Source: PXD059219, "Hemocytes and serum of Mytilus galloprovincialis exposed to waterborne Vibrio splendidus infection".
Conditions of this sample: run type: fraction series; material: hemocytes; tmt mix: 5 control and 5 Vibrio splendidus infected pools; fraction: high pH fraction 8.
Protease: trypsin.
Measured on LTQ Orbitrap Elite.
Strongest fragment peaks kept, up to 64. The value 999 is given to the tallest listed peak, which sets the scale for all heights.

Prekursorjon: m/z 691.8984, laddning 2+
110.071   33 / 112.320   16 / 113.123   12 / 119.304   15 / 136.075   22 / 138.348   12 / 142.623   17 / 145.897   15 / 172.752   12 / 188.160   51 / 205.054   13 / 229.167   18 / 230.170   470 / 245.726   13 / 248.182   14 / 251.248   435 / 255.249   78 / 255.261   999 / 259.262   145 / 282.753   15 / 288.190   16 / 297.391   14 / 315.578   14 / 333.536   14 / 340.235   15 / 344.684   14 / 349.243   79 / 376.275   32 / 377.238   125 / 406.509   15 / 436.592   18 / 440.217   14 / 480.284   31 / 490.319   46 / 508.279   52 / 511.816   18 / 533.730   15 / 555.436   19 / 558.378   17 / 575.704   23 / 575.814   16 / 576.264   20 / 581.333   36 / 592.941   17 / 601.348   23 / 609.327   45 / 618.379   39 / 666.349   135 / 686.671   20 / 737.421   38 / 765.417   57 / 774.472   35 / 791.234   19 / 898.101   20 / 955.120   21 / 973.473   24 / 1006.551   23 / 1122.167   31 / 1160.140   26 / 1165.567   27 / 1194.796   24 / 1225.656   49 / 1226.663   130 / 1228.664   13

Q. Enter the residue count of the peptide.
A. The peptide has 8 residues.

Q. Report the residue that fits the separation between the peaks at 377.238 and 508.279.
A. The gap equals 131.041 and corresponds to methionine (M), which has a residue mass of 131.040.

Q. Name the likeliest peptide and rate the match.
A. [TMT6plex]-FMTGVQNK[TMT6plex] (0.99)

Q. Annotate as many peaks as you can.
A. 376.275 is y1, 490.319 is y2, 618.379 is y3, 774.472 is y5, 1006.551 is y7, 377.238 is b1, 508.279 is b2, 609.327 is b3, 666.349 is b4, 765.417 is b5, 601.348 is y3-NH3, 349.243 is a1, 480.284 is a2, 581.333 is a3, 737.421 is a5, 230.170 is intact tag

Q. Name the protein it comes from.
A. VWFA domain-containing protein (MGAL_10B006511, A0A8B6CSF4), residues 840 to 847.

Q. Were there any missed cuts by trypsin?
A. None.

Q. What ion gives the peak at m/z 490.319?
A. Assignment for m/z 490.319: y2, i.e. the last 2 residues (NK), charge 1+.